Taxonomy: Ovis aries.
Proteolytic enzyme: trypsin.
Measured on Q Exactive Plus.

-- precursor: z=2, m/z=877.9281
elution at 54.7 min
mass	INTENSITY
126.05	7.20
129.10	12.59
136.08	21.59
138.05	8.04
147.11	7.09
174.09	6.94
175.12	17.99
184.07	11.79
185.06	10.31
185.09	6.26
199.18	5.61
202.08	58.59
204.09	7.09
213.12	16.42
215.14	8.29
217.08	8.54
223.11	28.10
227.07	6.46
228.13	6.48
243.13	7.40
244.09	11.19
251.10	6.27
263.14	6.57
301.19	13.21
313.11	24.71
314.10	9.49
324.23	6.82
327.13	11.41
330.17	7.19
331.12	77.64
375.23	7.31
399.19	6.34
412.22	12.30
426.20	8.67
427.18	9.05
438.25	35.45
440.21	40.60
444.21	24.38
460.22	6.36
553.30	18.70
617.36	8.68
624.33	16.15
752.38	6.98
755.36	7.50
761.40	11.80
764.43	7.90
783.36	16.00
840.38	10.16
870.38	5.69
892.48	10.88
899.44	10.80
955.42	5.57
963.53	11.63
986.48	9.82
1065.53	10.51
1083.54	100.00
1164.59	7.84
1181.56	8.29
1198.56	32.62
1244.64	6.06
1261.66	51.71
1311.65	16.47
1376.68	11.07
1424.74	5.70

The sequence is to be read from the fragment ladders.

The precursor sits at m/z 877.9281 with charge 2+, so the neutral mass is 1753.842 Da.

y ladder as read from the C-terminus, with water plus a proton (19.018) as the base:
y1 147.11: +128.09 = K
y3 301.19: +154.08 = maybe G + P; order not shown
y4 438.25: +137.06 = H
y5 624.33: +186.08 = W
y6 752.38: +128.05 = Q
y8 986.48: +234.10 = maybe A + Y, or F + S, or H + P; order not shown
y9 1083.54: +97.06 = P
y10 1198.56: +115.02 = D
y11 1311.65: +113.09 = L/I
y12 1424.74: +113.09 = L/I
From the last y ion to the whole peptide (MH+): 330.11 = unidentified residues

b series, read from the N-terminus, beginning at a proton (1.007):
b2 202.08: +201.07 = maybe N + S; order not shown
b3 331.12: +129.04 = E
b4 444.21: +113.09 = L/I

Putting the steps together: [201.07 Da]ELLDP[234.10 Da]QWH[154.08 Da]K. This is not a full sequence. Mass does not tell L from I, so L stands for either.

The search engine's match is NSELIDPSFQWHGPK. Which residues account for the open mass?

NS accounts for the 201.07 gap (calc. 201.075).
SF accounts for the 234.10 gap (calc. 234.100).
GP accounts for the 154.08 gap (calc. 154.074).
Peptide mass: 1753.842 Da (calculated).

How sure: near certain, 99%
Fragment matches: 129.10 y1-H2O; 147.11 y1; 174.09 a2; 184.07 b2-H2O; 185.06 b2-NH3; 185.09 int(PS); 202.08 b2; 215.14 int(EL-CO); 217.08 int(SE); 243.13 int(EL); 301.19 y3; 313.11 b3-H2O; 314.10 b3-NH3; 330.17 int(SEL); 331.12 b3; 426.20 b4-H2O; 427.18 b4-NH3; 438.25 y4; 444.21 b4; 460.22 int(PSFQ); 624.33 y5; 752.38 y6; 783.36 int(PSFQWH); 986.48 y8; 1065.53 y9-H2O; 1083.54 y9; 1198.56 y10; 1311.65 y11; 1424.74 y12